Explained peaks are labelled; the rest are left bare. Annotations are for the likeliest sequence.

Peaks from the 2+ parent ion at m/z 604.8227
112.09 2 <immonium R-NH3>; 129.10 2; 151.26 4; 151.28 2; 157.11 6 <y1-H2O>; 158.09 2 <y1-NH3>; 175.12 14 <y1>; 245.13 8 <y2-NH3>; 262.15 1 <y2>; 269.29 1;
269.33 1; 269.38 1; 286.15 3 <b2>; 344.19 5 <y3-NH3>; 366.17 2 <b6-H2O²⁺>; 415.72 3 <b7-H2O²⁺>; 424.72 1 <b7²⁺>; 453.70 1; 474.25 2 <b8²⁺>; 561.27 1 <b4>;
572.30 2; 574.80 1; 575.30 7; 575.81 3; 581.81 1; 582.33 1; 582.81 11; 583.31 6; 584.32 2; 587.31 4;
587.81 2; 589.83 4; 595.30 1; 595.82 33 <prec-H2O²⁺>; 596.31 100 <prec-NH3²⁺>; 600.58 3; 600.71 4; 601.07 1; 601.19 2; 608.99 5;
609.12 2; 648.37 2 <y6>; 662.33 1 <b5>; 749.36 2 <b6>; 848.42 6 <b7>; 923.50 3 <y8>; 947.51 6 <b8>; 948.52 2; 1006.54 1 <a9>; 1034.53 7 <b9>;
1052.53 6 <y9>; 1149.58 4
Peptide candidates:
* REFQTSVVSR [0.99]
Calculated monoisotopic mass: 1207.6309 Da; Precursor error: -0.1 ppm; Matched intensity: 73%; Bond coverage: 8 of 9; Neutral mass: 1207.631 Da

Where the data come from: Sample conditions: run type: standard. Fragmented by HCD. Sample: chemically synthesised peptides.